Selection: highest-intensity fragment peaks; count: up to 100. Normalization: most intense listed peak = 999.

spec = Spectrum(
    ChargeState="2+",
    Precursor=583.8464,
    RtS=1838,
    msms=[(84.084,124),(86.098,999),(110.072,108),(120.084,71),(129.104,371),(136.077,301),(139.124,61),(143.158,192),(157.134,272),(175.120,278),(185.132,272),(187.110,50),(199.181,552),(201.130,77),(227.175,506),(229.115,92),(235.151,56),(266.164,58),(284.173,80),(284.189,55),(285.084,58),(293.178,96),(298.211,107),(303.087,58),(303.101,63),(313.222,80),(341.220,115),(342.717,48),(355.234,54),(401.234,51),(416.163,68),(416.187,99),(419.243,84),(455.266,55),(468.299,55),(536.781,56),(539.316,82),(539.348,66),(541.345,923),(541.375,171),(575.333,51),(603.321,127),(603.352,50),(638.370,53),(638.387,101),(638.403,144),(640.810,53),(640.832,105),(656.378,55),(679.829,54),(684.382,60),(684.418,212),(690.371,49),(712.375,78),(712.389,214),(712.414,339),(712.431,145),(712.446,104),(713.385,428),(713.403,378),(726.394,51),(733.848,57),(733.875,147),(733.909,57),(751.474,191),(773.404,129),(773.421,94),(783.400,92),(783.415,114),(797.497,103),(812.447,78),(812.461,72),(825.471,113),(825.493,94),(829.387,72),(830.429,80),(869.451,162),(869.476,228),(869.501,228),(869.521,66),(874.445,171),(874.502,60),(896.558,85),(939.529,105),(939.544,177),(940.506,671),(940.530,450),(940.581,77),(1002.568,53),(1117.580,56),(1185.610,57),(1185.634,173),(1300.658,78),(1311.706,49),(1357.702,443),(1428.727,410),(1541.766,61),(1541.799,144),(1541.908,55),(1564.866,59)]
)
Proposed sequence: LLAGVGDPLVGR, probability 0.99
Molecular formula: C52H91N15O15
Intensity explained: 31%
Protein: Probable adenylyltransferase/sulfurtransferase MoeZ (moeZ, A0A2U8NL59)
Protein positions: 221-232
Measured neutral mass: 1165.678 Da
Matched peaks: 175.12: y1, 541.35: y5, 656.38: y6, 713.40: y7, 812.46: y8, 869.48: y9, 940.53: y10, 227.18: b2, 298.21: b3, 355.23: b4, 638.37: y6-H2O, 199.18: a2, 575.33: precursor-NH3²⁺, 341.22: internal LAGV, 86.10: imm. L/I

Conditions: Biological source: Streptomyces globisporus. Conditions of this sample: material: mycelium; setting: rhizosphere isolate of wild medicinal plants; medium: ISP-4 broth; time: 3 days growth; extract: intracellular proteins, tryptic digest. The enzyme used for digestion was trypsin. The measurements were made on TripleTOF 5600.